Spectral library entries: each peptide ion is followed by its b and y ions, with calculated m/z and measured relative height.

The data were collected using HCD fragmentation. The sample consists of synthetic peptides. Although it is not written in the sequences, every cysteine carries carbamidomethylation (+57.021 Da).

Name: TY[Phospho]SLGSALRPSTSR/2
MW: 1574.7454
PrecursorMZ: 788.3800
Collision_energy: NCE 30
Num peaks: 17
175.119 340 y1+
262.151 60 y2+
345.085 200 b2+
363.199 60 y3+
408.738 60 y7++
432.117 230 b3+
444.257 310 y8++
487.773 290 y9++
516.283 669 y10++
545.201 50 b4+
547.283 999 y5+
572.825 270 y11++
616.341 460 y12++
703.385 280 y6+
737.856 40 y13++
816.469 50 y7+
1029.476 649 b9+

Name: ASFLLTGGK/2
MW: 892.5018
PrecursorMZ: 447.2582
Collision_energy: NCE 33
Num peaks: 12
147.113 100 y1+
159.076 200 b2+
204.134 160 y2+
261.156 619 y3+
306.145 70 b3+
362.203 839 y4+
368.224 10 y7++
419.229 30 b4+
475.287 999 y5+
588.372 779 y6+
735.440 440 y7+
822.472 170 y8+

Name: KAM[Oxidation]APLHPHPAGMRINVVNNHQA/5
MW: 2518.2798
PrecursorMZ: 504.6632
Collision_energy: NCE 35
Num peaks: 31
174.091 48 b3++
200.139 143 b2+
218.114 428 y2+
333.845 48 b9+++
347.175 143 b3+
355.172 428 y3+
383.207 380 b7++
418.212 476 b4+
475.246 95 y13+++
500.263 999 b9++
507.597 666 y14+++
515.265 95 b5+
553.283 143 y15+++
580.305 714 b16+++
583.258 476 y5+
612.819 95 b12++
613.327 428 b17+++
628.349 428 b6+
646.350 143 b18+++
676.846 571 y12++
678.339 95 b13++
682.327 143 y6+
684.365 238 b19+++
712.365 523 y13++
722.379 190 b20+++
760.891 523 y14++
765.408 618 b7+
781.395 143 y7+
829.421 95 y15++
862.460 143 b8+
1167.609 95 b11+

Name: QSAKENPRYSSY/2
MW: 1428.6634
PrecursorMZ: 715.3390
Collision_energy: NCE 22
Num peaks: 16
216.098 320 b2+
269.113 100 y2+
287.135 270 b3+
415.230 280 b4+
544.273 300 b5+
572.275 210 y9++
581.286 200 b10++
607.794 739 y10++
624.802 549 b11++
651.310 490 y11++
658.315 340 b6+
772.362 689 y6+
886.405 779 y7+
1015.448 999 y8+
1143.543 420 y9+
1214.580 210 y10+